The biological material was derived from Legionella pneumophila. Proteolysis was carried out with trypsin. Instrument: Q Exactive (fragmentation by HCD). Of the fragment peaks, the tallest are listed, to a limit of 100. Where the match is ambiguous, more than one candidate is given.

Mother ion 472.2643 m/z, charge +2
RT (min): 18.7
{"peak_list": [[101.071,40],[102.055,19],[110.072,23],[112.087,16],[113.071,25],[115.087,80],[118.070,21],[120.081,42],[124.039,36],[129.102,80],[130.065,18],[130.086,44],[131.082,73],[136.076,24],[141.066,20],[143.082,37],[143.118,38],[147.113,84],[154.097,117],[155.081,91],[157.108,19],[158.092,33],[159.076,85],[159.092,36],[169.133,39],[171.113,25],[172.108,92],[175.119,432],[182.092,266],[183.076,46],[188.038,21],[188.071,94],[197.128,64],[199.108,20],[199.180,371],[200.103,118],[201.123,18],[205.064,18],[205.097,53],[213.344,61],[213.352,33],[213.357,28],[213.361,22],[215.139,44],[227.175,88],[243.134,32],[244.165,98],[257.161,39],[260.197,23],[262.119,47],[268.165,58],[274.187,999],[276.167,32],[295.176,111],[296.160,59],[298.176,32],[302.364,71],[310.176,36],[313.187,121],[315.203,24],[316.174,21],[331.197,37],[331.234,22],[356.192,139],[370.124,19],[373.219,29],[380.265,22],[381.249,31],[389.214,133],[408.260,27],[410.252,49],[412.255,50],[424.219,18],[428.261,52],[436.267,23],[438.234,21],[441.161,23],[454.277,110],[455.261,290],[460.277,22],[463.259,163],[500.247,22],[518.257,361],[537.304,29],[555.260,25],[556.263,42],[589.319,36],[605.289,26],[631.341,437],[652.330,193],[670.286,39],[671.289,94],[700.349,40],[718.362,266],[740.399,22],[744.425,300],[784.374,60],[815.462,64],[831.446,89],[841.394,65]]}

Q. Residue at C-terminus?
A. Arginine, written R.

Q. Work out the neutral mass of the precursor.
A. Computed: 942.514 Da. Method: (m/z − 1.00728) × 2.

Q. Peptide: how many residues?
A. The peptide is 8 residues long.

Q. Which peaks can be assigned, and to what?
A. 274.187: y2, 631.341: y5, 175.119: y1, 199.180: int. II-CO, 518.257: y4, 744.425: y6, 182.092: b2-H2O, 652.330: b6-H2O, 463.259: precursor-H2O 2+, 389.214: y3, 313.187: b3, 200.103: b2, 295.176: b3-H2O, 172.108: a2, 227.175: int. II, 815.462: y7, 296.160: b3-NH3, 183.076: b2-NH3, 215.139: int. IE-CO, 101.071: a1, 257.161: y2-NH3, 158.092: y1-NH3, 243.134: int. IE, 537.304: b5-H2O, 408.260: b4-H2O, 500.247: y4-H2O, 316.174: y5 2+, 102.055: immonium E, 157.108: y1-H2O, 112.087: immonium R-NH3

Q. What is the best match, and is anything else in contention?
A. QAIIEDVR
Chance of being right: 0.99

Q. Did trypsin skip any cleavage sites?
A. It has none.